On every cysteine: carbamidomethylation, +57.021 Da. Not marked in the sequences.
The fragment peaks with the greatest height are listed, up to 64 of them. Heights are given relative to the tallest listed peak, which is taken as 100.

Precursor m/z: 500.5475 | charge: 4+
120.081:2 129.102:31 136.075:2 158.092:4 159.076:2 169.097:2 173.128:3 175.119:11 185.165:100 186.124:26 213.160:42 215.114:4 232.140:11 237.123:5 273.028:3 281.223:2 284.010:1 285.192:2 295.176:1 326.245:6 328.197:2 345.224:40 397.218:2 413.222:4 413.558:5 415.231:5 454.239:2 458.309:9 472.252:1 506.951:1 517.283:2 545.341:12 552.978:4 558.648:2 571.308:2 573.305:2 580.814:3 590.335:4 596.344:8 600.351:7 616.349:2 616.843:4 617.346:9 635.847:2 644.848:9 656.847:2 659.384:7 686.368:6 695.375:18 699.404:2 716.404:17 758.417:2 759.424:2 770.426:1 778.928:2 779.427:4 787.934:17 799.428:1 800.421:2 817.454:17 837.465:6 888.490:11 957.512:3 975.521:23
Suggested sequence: IVLVGKTGAGKSATGNSILGR (0.99)
Mods: none; Elemental formula: C86H155N27O27; Calculated monoisotopic mass: 1998.1586 Da; Share of listed intensity explained: 78%; Source protein: GTPase IMAP family member 4 (GIMAP4, Q9NUV9); Taxon: Homo sapiens; Neutral mass: 1998.161 Da; Stretches of unproven order: I1-V2, G8-K11
What each peak is:
120.081 2 ?
129.102 31 ?
136.075 2 ?
158.092 4 y1-NH3
159.076 2 internal TG
169.097 2 ?
173.128 3 ?
175.119 11 y1
185.165 100 a2
186.124 26 internal GK
213.160 42 b2
215.114 4 y2-NH3
232.140 11 y2
237.123 5 ?
273.028 3 ?
281.223 2 ?
284.010 1 ?
285.192 2 internal VGK
295.176 1 ?
326.245 6 b3
328.197 2 y3-NH3
345.224 40 y3
397.218 2 ?
413.222 4 ?
413.558 5 ?
415.231 5 ?
454.239 2 ?
458.309 9 y4
472.252 1 ?
506.951 1 ?
517.283 2 ?
545.341 12 y5
552.978 4 ?
558.648 2 y18(3+)
571.308 2 ?
573.305 2 ?
580.814 3 ?
590.335 4 ?
596.344 8 y19(3+)
600.351 7 ?
616.349 2 ?
616.843 4 ?
617.346 9 ?
635.847 2 y14-H2O(2+)
644.848 9 y14(2+)
656.847 2 ?
659.384 7 y6
686.368 6 y15-H2O(2+)
695.375 18 y15(2+)
699.404 2 ?
716.404 17 y7
758.417 2 ?
759.424 2 y16(2+)
770.426 1 ?
778.928 2 y17-H2O(2+)
779.427 4 y17-NH3(2+)
787.934 17 y17(2+)
799.428 1 ?
800.421 2 y8-NH3
817.454 17 y8
837.465 6 y18(2+)
888.490 11 y9
957.512 3 y10-H2O
975.521 23 y10

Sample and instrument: Sample organism: Homo sapiens. The peptides come from proteins digested with trypsin. Fragmentation: HCD.